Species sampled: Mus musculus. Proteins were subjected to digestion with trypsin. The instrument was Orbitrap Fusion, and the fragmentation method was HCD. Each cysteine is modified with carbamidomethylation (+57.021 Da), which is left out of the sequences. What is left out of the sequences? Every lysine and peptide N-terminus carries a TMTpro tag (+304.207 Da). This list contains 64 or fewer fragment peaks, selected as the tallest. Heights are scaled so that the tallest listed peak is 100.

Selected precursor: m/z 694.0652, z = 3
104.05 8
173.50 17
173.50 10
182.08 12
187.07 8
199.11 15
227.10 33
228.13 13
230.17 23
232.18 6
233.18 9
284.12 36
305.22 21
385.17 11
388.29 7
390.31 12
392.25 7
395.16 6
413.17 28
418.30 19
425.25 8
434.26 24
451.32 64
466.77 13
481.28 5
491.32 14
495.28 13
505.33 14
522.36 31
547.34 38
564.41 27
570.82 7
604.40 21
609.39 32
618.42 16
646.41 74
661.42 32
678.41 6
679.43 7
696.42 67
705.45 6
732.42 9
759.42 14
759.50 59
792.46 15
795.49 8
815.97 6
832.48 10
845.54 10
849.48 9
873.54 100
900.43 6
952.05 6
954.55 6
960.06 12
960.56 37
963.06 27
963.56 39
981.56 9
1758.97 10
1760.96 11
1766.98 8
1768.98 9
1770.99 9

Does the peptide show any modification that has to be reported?
No, none to report.

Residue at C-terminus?
Lysine, symbol K.

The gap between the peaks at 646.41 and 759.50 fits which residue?
The distance between the peaks is 113.09, which fits the residue mass of leucine or isoleucine (L/I), 113.08.

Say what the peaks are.
b5 873.54, b3 646.41, y4 696.42, y1 451.32, b4 759.50, b2 547.34, PEG internal 284.12, PE internal 227.10, y3 609.39, y2 522.36, PEGE internal 413.17, b1 434.26, intact tag 305.22, a3 618.42, PE-CO internal 199.11, y2-NH3 505.33, LN internal 228.13, a5 845.54, y7 981.56, y5 795.49, EG internal 187.07, y4-H2O 678.41

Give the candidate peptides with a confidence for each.
ELVLNPEGEVSSAK
Chance of being right: 0.99

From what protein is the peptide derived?
RNA-binding protein 12 (Rbm12, Q8R4X3), residues 530 to 543 (other genes whose proteins hold it: 2).

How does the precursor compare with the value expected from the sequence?
Taking 694.0642 as the calculated m/z, the error equals +1.4 ppm.